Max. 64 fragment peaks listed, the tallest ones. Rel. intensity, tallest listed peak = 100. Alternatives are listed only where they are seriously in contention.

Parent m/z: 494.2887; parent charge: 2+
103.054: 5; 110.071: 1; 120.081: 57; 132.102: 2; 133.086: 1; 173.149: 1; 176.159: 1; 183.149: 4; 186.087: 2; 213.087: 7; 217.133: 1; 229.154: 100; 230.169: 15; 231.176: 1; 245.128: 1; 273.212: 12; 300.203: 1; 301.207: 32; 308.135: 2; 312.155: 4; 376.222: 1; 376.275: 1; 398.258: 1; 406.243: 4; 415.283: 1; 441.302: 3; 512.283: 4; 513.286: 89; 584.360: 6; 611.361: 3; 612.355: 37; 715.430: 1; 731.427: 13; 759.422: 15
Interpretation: (+229.16)-APDVFPL - very strong, 99%
Mods: a TMT 6/10/11-plex tag on the N-terminus
Explained intensity: 91%
Bonds covered: 6 of 6
Protein: Immunoglobulin heavy constant mu (IGHM, H9GZQ9)
Location: 135-141
Precursor neutral mass: 986.563 Da
Termini: one end was not made by the enzyme
Assigned peaks: 120.081 (Imm-F), 132.102 (y1), 213.087 (int PD), 217.133 (int FP-CO), 229.154 (y2), 230.169 (intact tag), 245.128 (int FP), 273.212 (a1), 301.207 (b1), 312.155 (int PDV), 376.222 (y3), 398.258 (b2), 513.286 (b3), 584.360 (a4), 612.355 (b4), 731.427 (a5), 759.422 (b5)

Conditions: Species of origin: Equus caballus. Experimental condition: material: saliva; mixed conditions: acute abdominal disease and healthy horses with pooled internal standard. The proteins had been digested by trypsin. For these measurements the instrument was Q Exactive Plus.